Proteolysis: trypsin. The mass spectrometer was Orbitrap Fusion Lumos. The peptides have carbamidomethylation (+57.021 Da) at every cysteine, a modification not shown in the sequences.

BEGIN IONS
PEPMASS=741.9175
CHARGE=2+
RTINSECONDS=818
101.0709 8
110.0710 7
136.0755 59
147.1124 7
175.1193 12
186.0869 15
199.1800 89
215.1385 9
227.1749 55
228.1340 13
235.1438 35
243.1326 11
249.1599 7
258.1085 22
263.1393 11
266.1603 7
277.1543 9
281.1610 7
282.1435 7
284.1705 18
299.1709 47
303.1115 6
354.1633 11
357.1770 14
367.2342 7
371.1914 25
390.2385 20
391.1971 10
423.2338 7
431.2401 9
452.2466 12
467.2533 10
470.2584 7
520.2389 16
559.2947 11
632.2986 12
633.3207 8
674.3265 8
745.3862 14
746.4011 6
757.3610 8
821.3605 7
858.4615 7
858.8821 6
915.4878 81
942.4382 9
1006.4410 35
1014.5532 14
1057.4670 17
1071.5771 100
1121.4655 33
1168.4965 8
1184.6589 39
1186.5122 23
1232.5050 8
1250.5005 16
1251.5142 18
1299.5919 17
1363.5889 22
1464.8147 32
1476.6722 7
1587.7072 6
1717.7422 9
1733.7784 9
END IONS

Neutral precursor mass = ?
Using (m/z − 1.00728) × 2, the mass is 1481.820 Da.

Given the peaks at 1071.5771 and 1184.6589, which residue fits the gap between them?
The difference is 113.0818, which corresponds to leucine or isoleucine (L/I), residue mass 113.0841.

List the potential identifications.
* QGLIGVGLINVEDR, probability 0.99

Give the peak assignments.
101.0709: a1 | 175.1193: y1 | 186.0869: b2 | 281.1610: b3-H2O | 282.1435: b3-NH3 | 299.1709: b3 | 452.2466: b5-NH3 | 632.2986: y5 | 745.3862: y6 | 858.4615: y7 | 915.4878: y8 | 1014.5532: y9 | 1071.5771: y10 | 1184.6589: y11
Another precursor seems to contribute: LLYVQELLEDGQM(+15.99)DQFHK/3 at m/z 741.36, with 147.1124: y1 | 227.1749: b2 | 284.1705: y2 | 390.2385: b3 | 431.2401: y3 | 559.2947: y4 | 674.3265: y5 | 821.3605: y6 | 1006.4410: y8 | 1121.4655: y9 | 1250.5005: y10 | 1363.5889: y11 | 1476.6722: y12 | 1733.7784: y14